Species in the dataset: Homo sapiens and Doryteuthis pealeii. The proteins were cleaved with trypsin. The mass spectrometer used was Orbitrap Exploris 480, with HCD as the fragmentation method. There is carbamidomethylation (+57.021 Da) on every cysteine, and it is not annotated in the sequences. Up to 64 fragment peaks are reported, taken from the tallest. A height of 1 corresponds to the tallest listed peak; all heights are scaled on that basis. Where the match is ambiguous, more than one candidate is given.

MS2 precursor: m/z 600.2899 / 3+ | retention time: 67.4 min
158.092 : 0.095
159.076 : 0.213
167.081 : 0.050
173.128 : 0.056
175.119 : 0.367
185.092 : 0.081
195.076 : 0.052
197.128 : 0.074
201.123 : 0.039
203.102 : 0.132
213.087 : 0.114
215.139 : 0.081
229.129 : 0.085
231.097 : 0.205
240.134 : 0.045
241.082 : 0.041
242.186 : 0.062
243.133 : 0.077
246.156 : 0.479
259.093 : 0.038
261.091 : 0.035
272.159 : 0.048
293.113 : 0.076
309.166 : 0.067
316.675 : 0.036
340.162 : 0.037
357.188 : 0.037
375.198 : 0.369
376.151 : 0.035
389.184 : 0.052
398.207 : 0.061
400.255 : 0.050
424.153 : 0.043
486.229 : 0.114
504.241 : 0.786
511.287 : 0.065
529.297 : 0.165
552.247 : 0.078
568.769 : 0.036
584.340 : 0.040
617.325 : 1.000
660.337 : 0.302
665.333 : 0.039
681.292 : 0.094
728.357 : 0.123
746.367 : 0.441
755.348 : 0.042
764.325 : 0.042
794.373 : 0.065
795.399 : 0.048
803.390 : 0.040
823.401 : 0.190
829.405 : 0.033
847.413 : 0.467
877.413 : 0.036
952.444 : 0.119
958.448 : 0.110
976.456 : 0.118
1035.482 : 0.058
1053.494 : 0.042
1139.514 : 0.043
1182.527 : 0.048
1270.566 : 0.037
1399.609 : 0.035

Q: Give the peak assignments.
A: y1 +R = 175.119, y2 +A = 246.156, y3 +E = 375.198, y4 +E = 504.241, y5 +L = 617.325, y5^2 = 309.166, y6 +E = 746.367, y7 +T = 847.413, y8 +E = 976.456, y9 +Y = 1139.514, y10 +M = 1270.566, y11 +E = 1399.609, b2 +SA = 159.076, b3 +I = 272.159, b4 +K = 400.255, b5 +E = 529.297, b6 +M = 660.337, b7 +Y = 823.401, b8 +E = 952.444, b9 +T = 1053.494, b10 +E = 1182.527, y1-NH3 = 158.092, y2-NH3 = 229.129, y3-H2O = 357.188, y4-H2O = 486.229, y6-H2O = 728.357, y7-H2O = 829.405, y8-H2O = 958.448, y12-H2O^2 = 755.348, b5-H2O = 511.287, b9-H2O = 1035.482, int(ET-CO) = 203.102, int(ET-H2O) = 213.087, int(EL-CO) = 215.139, int(ET) = 231.097, int(EE-H2O) = 241.082, int(IK) = 242.186, int(EL) = 243.133, int(EE) = 259.093, int(EM) = 261.091, int(YE) = 293.113, int(KEM) = 389.184, int(EMY) = 424.153, int(KEMY) = 552.247

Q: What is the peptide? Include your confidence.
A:
#1 SAIKEMYETELEEAR 99%

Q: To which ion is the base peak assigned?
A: For m/z 617.325, the assignment is y5: the last 5 residues (LEEAR), charge 1+.

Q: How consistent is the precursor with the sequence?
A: Error in ppm: +1.3 (calculated m/z 600.2891).

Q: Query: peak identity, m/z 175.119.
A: At m/z 175.119: y1, corresponding to the last residue (R), charge 1+.